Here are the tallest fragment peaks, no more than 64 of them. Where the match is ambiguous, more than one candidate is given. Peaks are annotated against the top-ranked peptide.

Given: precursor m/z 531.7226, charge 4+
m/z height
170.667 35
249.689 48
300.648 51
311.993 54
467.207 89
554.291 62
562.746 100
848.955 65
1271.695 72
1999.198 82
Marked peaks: 554.291: b5
Possible sequences:
  KPAQEETEETSSQESAEED	0.60

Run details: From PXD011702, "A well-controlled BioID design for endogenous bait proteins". Origin (species): Homo sapiens. Sample details: strain: HCT116; material: cells; treatment: doxorubicin and biotin; dose: doxorubicin 1 µM; biotin 50 µM; time: 24 h; medium: McCoy's 5A with dialyzed FBS; extract: streptavidin enrichment of biotinylated proteins. Digestion of the proteins employed trypsin. These spectra were measured on Q Exactive. Fragment m/z values are singly charged equivalents where a charge could be assigned, and as recorded otherwise.